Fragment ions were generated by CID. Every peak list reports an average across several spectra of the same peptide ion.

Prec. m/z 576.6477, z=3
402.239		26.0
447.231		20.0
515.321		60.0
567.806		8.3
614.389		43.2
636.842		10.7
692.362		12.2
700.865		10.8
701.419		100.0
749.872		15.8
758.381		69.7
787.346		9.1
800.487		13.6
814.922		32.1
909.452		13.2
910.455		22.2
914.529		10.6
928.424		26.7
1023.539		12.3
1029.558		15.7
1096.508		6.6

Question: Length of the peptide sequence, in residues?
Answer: It contains 15 residues.

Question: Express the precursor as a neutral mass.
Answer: It comes to 1726.921 Da, via (m/z − 1.00728) × 3.

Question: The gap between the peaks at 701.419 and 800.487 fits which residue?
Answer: Measured gap 99.068 versus residue mass 99.068: a match to valine (V).

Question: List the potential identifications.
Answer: VLDQDKDNVSVLVQR (near certain)

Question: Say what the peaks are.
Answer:
* 701.419 = y6
* 758.381 = y13(2+)
* 515.321 = y4
* 614.389 = y5
* 814.922 = y14(2+)
* 928.424 = b8
* 402.239 = y3
* 749.872 = y13-NH3(2+)
* 1029.558 = y9
* 800.487 = y7
* 692.362 = y12-NH3(2+)
* 700.865 = y12(2+)
* 636.842 = y11(2+)
* 914.529 = y8
* 1096.508 = b10-H2O